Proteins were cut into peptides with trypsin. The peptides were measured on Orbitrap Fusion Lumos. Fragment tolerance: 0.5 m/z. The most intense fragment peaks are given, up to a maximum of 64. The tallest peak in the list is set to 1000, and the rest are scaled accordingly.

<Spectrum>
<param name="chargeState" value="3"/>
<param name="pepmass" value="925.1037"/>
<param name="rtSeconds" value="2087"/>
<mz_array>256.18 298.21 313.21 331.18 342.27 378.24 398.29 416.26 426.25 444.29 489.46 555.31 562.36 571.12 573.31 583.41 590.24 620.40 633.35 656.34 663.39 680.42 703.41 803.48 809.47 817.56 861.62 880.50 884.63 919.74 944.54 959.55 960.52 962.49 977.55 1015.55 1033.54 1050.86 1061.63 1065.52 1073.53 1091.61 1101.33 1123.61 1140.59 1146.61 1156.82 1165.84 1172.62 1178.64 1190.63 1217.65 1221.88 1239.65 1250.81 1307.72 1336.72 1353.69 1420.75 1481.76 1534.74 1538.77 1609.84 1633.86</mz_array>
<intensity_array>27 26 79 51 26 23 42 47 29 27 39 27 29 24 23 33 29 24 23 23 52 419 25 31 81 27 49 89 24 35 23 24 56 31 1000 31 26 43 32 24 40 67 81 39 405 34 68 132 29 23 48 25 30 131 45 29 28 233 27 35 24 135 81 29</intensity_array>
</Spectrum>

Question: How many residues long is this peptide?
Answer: 26 amino acid residues.

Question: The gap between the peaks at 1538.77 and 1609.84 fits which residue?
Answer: Measured gap 71.07 versus residue mass 71.04: a match to alanine (A).

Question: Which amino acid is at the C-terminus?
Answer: R = arginine.

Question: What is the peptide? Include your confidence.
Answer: {"DGTGIETFDDLAGKNVYPAEPGYSTR": "near certain, 99%"}

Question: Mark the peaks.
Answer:
583.41 → y5
680.42 → y6
809.47 → y7
880.50 → y8
977.55 → y9
1140.59 → y10
1239.65 → y11
620.40 → y11 2+
1353.69 → y12
1481.76 → y13
1538.77 → y14
1609.84 → y15
1101.33 → y20 2+
1165.84 → y21 2+
1250.81 → y23 2+
331.18 → b4
444.29 → b5
573.31 → b6
1420.75 → b14
1534.74 → b15
1633.86 → b16
817.56 → b16 2+
663.39 → y6-NH3
959.55 → y9-H2O
960.52 → y9-NH3
1123.61 → y10-NH3
1336.72 → y12-NH3
256.18 → b3-H2O
313.21 → b4-H2O
426.25 → b5-H2O
555.31 → b6-H2O
656.34 → b7-H2O
803.48 → b8-H2O
1033.54 → b10-H2O
1146.61 → b11-H2O
1217.65 → b12-H2O
416.26 → a5

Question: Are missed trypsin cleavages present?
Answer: The number of missed sites is 1: after K14.

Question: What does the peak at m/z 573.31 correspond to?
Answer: Ion: b6. m/z: 573.31. Corresponds to the first 6 residues (DGTGIE), charge 1+.

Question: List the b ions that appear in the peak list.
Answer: b4, b5, b6, b14, b15 and b16.

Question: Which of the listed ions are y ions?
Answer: y5, y6, y7, y8, y9, y10, y11, y12, y13, y14, y15, y20, y21 and y23.